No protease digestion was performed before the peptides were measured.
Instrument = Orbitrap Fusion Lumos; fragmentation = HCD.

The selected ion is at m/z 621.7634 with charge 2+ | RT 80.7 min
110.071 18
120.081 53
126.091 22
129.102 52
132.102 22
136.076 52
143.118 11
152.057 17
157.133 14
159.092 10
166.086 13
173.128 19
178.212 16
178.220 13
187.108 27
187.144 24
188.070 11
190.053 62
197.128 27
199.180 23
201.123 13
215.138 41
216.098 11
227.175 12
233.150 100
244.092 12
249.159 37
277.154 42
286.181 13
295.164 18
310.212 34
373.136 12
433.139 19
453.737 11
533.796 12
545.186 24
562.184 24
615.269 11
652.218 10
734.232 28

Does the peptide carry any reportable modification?
Yes; acetylation on the N-terminus and oxidation on M1.

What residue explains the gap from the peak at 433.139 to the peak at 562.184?
Delta = 129.045; match: glutamate (E) (residue mass 129.043).

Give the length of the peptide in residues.
It contains 10 residues.

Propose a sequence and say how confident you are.
[Acetyl]-M[Oxidation]QDEDGYITL - almost certain, 99%

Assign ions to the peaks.
132.102 -> y1+, 233.150 -> y2+, 190.053 -> b1+, 433.139 -> b3+, 562.184 -> b4+, 734.232 -> b6+, 215.138 -> y2-H2O+, 373.136 -> internal-QDE, 136.076 -> immonium Y

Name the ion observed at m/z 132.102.
Ion: y1+. m/z: 132.102. Corresponds to the last residue (L), charge 1+.

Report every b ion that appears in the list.
b1, b3, b4 and b6.